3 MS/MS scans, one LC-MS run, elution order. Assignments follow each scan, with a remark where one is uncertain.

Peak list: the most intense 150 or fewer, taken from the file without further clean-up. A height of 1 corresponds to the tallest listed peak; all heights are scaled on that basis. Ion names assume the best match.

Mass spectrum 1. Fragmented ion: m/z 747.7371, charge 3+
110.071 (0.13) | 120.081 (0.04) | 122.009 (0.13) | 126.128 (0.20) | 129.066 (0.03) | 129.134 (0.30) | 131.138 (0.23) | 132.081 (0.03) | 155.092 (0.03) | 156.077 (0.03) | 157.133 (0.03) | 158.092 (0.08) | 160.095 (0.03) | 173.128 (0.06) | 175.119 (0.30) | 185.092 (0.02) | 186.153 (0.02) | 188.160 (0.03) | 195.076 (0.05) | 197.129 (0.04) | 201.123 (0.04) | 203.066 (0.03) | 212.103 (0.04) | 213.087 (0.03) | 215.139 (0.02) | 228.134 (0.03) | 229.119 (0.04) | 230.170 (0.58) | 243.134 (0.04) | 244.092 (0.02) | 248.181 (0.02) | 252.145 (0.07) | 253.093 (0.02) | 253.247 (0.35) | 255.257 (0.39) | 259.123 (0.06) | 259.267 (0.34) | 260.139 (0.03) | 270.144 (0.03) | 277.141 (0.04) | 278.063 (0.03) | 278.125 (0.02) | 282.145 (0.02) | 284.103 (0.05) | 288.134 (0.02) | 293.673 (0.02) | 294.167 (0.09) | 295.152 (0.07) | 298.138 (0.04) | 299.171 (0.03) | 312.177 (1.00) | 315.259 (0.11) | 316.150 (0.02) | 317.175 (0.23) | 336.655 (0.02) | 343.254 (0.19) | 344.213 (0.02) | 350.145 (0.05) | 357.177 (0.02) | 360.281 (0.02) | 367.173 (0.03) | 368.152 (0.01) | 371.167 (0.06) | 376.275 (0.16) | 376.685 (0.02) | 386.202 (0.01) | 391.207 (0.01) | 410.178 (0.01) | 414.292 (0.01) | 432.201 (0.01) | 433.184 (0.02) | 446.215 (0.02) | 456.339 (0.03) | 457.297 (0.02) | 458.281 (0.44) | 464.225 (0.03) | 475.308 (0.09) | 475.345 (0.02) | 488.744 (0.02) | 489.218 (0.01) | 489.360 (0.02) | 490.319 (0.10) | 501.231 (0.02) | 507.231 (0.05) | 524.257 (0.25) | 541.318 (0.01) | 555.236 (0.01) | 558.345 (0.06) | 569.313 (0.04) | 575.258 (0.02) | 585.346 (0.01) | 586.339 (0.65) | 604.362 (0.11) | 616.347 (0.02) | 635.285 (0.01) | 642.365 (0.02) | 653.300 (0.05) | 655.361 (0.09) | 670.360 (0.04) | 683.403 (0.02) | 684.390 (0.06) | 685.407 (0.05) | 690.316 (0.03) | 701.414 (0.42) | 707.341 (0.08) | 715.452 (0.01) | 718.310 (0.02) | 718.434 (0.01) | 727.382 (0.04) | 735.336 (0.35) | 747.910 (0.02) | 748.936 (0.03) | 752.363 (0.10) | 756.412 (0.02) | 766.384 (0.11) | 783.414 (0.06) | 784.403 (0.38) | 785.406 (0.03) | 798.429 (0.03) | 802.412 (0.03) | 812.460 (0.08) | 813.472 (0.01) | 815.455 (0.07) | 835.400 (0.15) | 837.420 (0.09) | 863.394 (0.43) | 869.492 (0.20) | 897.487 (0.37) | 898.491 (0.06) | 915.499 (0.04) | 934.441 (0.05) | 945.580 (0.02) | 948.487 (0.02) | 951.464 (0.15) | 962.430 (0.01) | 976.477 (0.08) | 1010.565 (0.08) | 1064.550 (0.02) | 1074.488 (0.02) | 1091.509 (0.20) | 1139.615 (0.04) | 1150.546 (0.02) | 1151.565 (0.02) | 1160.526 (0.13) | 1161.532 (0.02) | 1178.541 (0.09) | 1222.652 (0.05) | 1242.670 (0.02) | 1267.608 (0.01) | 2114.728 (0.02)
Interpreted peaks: -
Proposed peptide: unassigned

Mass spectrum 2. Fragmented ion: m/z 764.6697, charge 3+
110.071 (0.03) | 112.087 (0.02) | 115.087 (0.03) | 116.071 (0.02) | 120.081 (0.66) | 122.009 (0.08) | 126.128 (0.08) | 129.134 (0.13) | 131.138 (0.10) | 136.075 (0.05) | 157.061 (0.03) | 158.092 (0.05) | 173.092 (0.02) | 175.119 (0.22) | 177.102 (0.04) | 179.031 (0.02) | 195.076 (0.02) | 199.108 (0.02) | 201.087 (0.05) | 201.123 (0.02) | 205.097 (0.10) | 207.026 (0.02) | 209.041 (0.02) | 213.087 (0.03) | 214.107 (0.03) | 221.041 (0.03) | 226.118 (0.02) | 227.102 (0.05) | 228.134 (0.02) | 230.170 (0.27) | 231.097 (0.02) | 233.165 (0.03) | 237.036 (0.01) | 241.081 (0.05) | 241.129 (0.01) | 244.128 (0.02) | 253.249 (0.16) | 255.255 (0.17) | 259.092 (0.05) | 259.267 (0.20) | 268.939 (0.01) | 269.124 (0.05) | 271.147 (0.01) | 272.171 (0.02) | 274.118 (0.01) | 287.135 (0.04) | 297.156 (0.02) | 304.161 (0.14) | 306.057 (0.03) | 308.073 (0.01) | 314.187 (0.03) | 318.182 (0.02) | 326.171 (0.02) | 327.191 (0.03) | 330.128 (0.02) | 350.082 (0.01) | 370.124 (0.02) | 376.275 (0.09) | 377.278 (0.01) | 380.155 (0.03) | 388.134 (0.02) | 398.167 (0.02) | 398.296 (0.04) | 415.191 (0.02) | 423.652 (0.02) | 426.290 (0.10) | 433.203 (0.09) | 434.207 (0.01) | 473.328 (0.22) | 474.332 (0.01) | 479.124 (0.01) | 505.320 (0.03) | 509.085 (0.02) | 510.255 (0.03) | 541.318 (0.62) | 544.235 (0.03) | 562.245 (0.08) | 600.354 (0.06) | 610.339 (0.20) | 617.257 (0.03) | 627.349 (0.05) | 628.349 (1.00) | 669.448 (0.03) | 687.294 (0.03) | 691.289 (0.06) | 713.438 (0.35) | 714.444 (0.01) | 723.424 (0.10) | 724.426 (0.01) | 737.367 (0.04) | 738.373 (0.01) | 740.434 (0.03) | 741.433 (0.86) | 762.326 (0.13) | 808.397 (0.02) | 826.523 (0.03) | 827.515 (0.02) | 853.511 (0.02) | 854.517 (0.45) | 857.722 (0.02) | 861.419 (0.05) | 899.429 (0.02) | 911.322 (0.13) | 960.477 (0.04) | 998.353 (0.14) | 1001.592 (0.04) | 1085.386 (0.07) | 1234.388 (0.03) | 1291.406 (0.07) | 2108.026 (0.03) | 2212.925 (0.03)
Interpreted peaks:
mz,ion
112.087,Imm-R-NH3
120.081,Imm-F
126.128,tag reporter
129.134,tag reporter
131.138,tag reporter
158.092,y1-NH3
173.092,int(AE-CO)
175.119,y1
177.102,int(FG-CO)
179.031,int(GC[+45.9877]-CO)
201.087,int(AE)
201.123,int(SI)
205.097,int(FG)
207.026,int(GC[+45.9877])
209.041,int(C[+45.9877]S-CO)
221.041,int(C[+45.9877]A)
230.170,whole tag
231.097,int(EE-CO)
237.036,int(C[+45.9877]S)
241.081,int(EE-H2O)
259.092,int(EE)
287.135,y2-NH3
304.161,y2
308.073,int(SC[+45.9877]A)
318.182,int(IFG)
330.128,int(AEE)
350.082,int(C[+45.9877]AE)
370.124,int(EEE-H2O)
388.134,int(EEE)
398.296,a2
415.191,y3-H2O
426.290,b2
433.203,y3
434.207,y3 M+1
479.124,int(C[+45.9877]AEE)
541.318,b3
544.235,y4-H2O
562.245,y4
600.354,a4
610.339,b4-H2O
628.349,b4
691.289,y5
713.438,a5
714.444,a5 M+1
723.424,b5-H2O
724.426,b5-H2O M+1
741.433,b5
762.326,y6
826.523,a6
854.517,b6
911.322,y7
998.353,y8
1001.592,b7
1085.386,y9
1234.388,y10
1291.406,y11
Proposed peptide: [+229.1629]-PVDSIIFGC[+45.9877]SSC[+45.9877]AEEEER (fairly high, 90%)

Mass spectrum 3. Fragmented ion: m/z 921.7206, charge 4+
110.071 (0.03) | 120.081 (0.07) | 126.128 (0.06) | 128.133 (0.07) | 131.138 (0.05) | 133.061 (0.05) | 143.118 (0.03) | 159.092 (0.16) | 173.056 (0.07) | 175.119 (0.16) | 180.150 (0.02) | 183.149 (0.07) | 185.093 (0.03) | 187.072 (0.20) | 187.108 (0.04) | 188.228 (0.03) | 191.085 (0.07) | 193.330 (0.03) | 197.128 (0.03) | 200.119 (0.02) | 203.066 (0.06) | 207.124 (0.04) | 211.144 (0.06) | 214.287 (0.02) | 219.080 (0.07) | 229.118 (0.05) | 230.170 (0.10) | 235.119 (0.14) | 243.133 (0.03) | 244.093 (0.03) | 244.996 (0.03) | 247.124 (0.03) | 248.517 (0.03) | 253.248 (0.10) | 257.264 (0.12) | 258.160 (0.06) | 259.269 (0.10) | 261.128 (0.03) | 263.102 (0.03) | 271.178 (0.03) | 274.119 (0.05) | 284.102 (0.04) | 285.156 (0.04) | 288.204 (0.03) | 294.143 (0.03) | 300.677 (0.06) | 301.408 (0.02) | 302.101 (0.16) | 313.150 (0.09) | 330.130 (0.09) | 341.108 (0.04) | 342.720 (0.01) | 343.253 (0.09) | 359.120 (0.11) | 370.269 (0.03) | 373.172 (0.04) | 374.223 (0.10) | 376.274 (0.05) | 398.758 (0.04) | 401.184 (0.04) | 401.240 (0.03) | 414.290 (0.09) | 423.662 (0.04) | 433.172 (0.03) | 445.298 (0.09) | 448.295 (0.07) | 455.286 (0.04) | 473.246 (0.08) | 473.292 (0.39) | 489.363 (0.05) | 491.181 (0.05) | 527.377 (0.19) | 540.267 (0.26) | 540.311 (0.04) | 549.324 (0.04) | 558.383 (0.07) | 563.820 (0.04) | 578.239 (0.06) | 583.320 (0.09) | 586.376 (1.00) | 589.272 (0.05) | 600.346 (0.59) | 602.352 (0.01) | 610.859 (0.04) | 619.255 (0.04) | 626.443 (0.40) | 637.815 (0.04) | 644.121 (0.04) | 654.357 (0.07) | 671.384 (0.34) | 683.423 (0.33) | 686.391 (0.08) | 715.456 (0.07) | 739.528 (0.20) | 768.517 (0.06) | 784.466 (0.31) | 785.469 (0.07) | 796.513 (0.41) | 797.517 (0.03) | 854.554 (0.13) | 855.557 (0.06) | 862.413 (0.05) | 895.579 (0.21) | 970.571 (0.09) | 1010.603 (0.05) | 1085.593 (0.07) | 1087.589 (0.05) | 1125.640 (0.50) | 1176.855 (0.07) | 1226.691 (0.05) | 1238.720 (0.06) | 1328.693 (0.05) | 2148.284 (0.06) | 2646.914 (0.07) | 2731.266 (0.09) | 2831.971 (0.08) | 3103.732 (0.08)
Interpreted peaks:
mz,ion
126.128,tag reporter
128.133,tag reporter
131.138,tag reporter
159.092,Imm-W
173.056,int(N(deam)G)
175.119,y1
183.149,int(LP-CO)
187.072,int(AD)
187.108,int(SV)
191.085,int(M(ox)A-CO)
203.066,int(DS)
211.144,int(LP)
219.080,int(M(ox)A)
229.118,int(DI)
230.170,whole tag
244.093,int(N(deam)GA)
261.128,int(IM(ox))
271.178,y2-NH3
288.204,y2
300.677,y6 2+
302.101,int(ADD)
313.150,int(APGS)
330.130,int(VDD)
359.120,int(N(deam)GAD)
373.172,int(ADSV)
374.223,b2
401.184,int(VDW)
433.172,int(M(ox)AVD)
445.298,a3
455.286,b3-H2O
473.292,b3
491.181,int(DDIM(ox))
540.267,int(PIVDD)
558.383,a4
583.320,y6-NH3
586.376,b4
600.346,y6
654.357,y7-NH3
671.384,y7
683.423,b5
768.517,a6
784.466,y8
785.469,y8 M+1
796.513,b6
797.517,b6 M+1
895.579,b7
970.571,y10
1010.603,b8
1085.593,y11
1125.640,b9
1238.720,b10
1328.693,y14
Proposed peptide: (tmt)-GSVLPIVDDIM(ox)AVDWVADDVN(deam)GADSVLAPGSAIR (fairly high, 90%)
Modified residues: a TMT 6/10/11-plex tag on the N-terminus, oxidation on M11 and deamidation on N21 | Molecular formula: C158[13C]4H260N39[15N]O55S | Matched intensity: 65% | Bond coverage: 17 of 33

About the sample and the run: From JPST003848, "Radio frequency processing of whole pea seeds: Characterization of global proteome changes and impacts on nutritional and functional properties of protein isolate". Sample origin: Lathyrus oleraceus subsp. oleraceus. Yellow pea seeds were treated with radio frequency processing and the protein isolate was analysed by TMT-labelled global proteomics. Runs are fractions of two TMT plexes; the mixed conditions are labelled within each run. The sample: material: seed protein isolate. Proteolytic enzyme: trypsin. The instrument was Q Exactive.